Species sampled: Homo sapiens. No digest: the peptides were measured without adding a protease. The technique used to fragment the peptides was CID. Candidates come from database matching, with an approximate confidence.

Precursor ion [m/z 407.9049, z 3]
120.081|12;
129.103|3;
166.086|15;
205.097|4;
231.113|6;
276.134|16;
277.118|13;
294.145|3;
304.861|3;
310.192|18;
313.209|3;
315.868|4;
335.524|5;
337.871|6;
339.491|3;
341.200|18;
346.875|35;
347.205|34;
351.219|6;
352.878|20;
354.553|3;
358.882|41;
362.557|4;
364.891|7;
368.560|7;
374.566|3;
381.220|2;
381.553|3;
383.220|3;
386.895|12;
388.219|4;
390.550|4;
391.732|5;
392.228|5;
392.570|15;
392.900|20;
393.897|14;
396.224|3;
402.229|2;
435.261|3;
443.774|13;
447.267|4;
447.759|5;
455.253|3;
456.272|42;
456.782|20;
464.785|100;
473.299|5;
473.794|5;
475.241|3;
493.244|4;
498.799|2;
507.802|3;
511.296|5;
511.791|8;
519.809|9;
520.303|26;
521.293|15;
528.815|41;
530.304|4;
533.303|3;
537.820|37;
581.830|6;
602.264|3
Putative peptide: RRRMISKQF 98%
Calculated mass: 1220.6924 Da
Intensity explained: 40%
Cleavages seen: 4 of 8
Observed mass: 1220.693 Da
Residues whose order the peaks leave open: R3-K7
What each peak is: y1 at 166.086, y2 at 294.145, y7(2+) at 455.253, y8(2+) at 533.303, b2 at 313.209, b7(2+) at 464.785, b8(2+) at 528.815, y2-18 at 276.134, y2-17 at 277.118, b6-18(2+) at 391.732, b6-17(2+) at 392.228, b7-17(2+) at 456.272, b8-18(2+) at 519.809, b8-17(2+) at 520.303, precursor-17(3+) at 402.229, imm(F) at 120.081